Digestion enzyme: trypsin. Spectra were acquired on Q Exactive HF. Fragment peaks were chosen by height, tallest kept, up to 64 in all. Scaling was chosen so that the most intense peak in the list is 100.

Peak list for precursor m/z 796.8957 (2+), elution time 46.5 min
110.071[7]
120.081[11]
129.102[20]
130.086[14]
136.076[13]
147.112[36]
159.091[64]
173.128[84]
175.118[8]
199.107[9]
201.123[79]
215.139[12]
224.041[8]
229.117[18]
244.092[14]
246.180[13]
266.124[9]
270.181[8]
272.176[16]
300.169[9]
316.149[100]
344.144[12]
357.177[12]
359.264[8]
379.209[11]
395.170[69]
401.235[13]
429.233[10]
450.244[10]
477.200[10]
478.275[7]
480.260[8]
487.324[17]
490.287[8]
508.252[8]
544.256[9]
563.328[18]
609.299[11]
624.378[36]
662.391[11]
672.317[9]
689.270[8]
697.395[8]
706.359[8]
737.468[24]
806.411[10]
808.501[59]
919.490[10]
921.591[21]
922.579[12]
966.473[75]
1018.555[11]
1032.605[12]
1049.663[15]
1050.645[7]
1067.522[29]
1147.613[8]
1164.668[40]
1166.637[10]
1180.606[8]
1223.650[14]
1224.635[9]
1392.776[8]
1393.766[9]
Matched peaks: y1 (147.112) | y4 (490.287) | y6 (706.359) | y8 (966.473) | y9 (1067.522) | y10 (1180.606) | y1-H2O (129.102) | y1-NH3 (130.086) | b3-H2O (395.170) | b4-H2O (508.252) | b5-H2O (609.299) | a2 (199.107) | imm Y (136.076) | imm W (159.091)
Top hit: EPWLTPYTDETLK
Confidence: firm
Elemental formula: C74H109N15O24
Matched intensity: 29%
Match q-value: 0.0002
Measured neutral mass: 1591.777 Da
Order taken from the database: E1-W3, P6-Y7, T8-D9, E10-L12
Likely interfering peptide: SLDIDQIALHQLVK (2+, m/z 796.95): b2 (201.123) | y2 (246.180) | b3 (316.149) | y3 (359.264) | b4 (429.233) | y4 (487.324) | b5 (544.256) | y5 (624.378) | b6 (672.317) | y6 (737.468) | y7 (808.501) | y8 (921.591) | y10 (1164.668) | y12 (1392.776)